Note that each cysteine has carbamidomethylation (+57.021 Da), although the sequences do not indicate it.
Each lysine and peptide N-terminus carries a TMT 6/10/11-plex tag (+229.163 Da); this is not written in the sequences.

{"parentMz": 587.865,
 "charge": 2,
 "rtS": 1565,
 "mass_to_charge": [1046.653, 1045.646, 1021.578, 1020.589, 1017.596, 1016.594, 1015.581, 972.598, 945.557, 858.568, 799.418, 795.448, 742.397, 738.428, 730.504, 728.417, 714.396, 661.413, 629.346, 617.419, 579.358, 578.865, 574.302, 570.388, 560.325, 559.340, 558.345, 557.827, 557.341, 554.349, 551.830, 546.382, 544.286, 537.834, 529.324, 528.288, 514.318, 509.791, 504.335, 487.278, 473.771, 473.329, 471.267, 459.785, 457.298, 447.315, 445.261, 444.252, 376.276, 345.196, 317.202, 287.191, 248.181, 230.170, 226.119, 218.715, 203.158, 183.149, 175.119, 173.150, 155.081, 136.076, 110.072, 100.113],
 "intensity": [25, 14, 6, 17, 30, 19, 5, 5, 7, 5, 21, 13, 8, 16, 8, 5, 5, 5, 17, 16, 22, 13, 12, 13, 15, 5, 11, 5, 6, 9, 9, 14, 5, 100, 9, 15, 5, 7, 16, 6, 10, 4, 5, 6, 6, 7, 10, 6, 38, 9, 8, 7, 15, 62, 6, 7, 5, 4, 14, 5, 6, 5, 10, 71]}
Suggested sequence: GNLDVAK, confident
Modifications: only the fixed ones
Elemental formula: C46[13C]8H93N11[15N]2O15
Share of listed intensity explained: 23%
Cleavages seen: 5 of 6
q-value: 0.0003
Observed mass: 1173.715 Da
Stretches of unproven order: N2-L3
Assignments: 230.17 (whole tag), 287.19 (b1), 376.28 (y1), 447.32 (y2), 514.32 (b3), 546.38 (y3), 578.87 (prec-H2O 2+), 579.36 (prec-NH3 2+), 629.35 (b4), 661.41 (y4), 728.42 (b5)
Probably co-isolated: GETGPAGPAGPIGPAGAR, charge 3, m/z 587.99; its peaks: 175.12 (y1), 471.27 (y5), 528.29 (y6), 574.30 (b4), 738.43 (y8), 742.40 (b6), 795.45 (y9), 799.42 (b7)

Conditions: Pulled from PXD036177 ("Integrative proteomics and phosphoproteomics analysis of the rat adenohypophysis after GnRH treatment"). Origin (species): Rattus norvegicus. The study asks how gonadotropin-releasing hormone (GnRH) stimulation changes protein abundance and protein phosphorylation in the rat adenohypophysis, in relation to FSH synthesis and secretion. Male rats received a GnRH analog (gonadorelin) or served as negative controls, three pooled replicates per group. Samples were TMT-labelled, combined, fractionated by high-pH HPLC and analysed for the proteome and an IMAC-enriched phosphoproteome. Recorded for this sample: material: adenohypophysis; multiplexed conditions: negative control and GnRH (gonadorelin) treated. Peptides were produced with trypsin as the protease. MS instrument: Q Exactive HF | fragmentation: HCD.